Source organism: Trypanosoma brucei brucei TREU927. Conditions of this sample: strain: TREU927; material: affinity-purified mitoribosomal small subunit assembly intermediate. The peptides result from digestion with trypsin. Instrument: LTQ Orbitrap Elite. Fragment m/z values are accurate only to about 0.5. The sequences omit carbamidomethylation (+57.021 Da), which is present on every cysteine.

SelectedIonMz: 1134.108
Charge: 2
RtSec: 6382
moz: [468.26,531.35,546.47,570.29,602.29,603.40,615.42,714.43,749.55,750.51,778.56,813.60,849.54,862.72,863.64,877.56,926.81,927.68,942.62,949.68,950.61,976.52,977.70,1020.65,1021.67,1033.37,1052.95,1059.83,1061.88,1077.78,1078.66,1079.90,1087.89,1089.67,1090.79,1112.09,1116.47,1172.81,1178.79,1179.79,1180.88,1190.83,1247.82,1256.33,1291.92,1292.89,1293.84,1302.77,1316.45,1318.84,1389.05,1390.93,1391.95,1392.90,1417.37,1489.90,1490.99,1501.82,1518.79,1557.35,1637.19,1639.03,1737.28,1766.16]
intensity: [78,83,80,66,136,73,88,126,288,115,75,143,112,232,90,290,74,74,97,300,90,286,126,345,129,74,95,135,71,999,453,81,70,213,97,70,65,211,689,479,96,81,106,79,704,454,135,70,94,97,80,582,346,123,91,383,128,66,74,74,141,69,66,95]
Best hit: YPGLAEFVVLTGASLFAGDALR
Confidence in the match: 0.99
Molecular formula: C106H163N25O30
Theoretical neutral mass: 2266.1998 Da
Explained intensity: 79%
Backbone bonds with an ion: 14 of 21
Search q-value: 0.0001
Protein match: Enoyl-CoA hydratase/isomerase domain-containing protein (Tb11.01.1910, Q383R4)
Location: 464-485
Taxon: Trypanosoma brucei
Observed mass: 2266.201 Da
Fragment annotation: 531.35 y5; 602.29 y6 +A; 749.55 y7 +F; 862.72 y8 +L; 949.68 y9 +S; 1020.65 y10 +A; 1077.78 y11 +G; 1178.79 y12 +T; 1291.92 y13 +L; 1390.93 y14 +V; 1489.90 y15 +V; 1637.19 y16 +F; 1766.16 y17 +E; 1052.95 y21^2; 778.56 b7; 877.56 b8 +V; 976.52 b9 +V; 1089.67 b10 +L; 1190.83 b11 +T; 1247.82 b12 +G; 1318.84 b13 +A; 1518.79 b15 +SL; 1737.28 b17 +FA; 1172.81 b11-18; 849.54 a8; 1061.88 a10; 863.64 y8 isotope; 950.61 y9 isotope; 977.70 b9 isotope; 1021.67 y10 isotope; 1078.66 y11 isotope; 1090.79 b10 isotope; 1179.79 y12 isotope; 1292.89 y13 isotope; 1391.95 y14 isotope; 1490.99 y15 isotope